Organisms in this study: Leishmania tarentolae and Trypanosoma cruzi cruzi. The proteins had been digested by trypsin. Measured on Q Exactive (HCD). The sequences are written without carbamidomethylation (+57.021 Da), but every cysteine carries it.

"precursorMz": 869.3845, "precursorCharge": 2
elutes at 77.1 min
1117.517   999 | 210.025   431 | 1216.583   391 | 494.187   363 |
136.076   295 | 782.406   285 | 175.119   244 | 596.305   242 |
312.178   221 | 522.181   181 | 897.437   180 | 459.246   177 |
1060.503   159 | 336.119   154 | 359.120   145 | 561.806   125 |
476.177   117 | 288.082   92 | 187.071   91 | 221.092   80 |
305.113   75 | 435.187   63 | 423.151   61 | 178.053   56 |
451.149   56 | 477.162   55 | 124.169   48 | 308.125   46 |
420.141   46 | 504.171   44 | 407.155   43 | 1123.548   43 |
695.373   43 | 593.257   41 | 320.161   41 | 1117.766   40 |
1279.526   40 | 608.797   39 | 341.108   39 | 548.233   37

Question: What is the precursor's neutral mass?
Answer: 1736.754 Da, the result of (m/z minus 1.00728) times 2.

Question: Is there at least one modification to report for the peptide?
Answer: None to report.

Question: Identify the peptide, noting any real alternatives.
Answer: ADDGYVGYDSVHFHR
Certainty: 0.99
Could also be: -

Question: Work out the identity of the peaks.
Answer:
ion	m/z
y1	175.119
y2	312.178
y3	459.246
y4	596.305
y5	695.373
y6	782.406
y7	897.437
y8	1060.503
y9	1117.517
y10	1216.583
y10 2+	608.797
b2	187.071
b4	359.120
b5	522.181
b12	1279.526
b4-H2O	341.108
b5-H2O	504.171
a5	494.187
int. GY	221.092
int. DDG	288.082
int. GYV	320.161
int. DGY	336.119
int. GYDS	423.151
int. DGYV	435.187
int. DDGY	451.149
immonium Y	136.076

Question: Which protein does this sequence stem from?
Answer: Uncharacterized protein (LtaPh_2211700, A0A640KGL0, Leishmania tarentolae), residues 131 to 145.